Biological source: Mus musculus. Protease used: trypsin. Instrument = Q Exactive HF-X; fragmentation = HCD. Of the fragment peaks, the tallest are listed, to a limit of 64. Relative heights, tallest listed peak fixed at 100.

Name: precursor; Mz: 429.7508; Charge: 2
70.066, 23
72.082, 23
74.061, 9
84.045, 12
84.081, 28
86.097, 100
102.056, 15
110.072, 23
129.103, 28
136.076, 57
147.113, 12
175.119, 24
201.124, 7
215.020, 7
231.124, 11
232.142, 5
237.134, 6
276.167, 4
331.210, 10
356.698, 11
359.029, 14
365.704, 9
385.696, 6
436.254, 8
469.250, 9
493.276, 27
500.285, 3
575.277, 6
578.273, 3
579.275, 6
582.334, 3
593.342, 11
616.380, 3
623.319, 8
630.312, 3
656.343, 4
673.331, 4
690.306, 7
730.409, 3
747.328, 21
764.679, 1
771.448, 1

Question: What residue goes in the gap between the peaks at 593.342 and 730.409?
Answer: Taking the difference yields 137.067, in agreement with histidine (H), residue mass 137.059.

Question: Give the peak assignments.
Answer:
m/z 86.097: imm. L/I
m/z 84.081: imm. K-NH3
m/z 175.119: y1
m/z 110.072: imm. H
m/z 593.342: y5
m/z 356.698: y6-H2O++
m/z 74.061: imm. T
m/z 365.704: y6++
m/z 232.142: y2
m/z 730.409: y6

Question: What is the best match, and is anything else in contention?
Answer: KHTIFGR (confidence 0.90)

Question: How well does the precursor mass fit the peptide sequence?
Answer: Since the calculated m/z is 429.7509, the error works out to -0.1 ppm.

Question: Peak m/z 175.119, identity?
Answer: m/z 175.119 = y1; the last residue (R), charge 1+.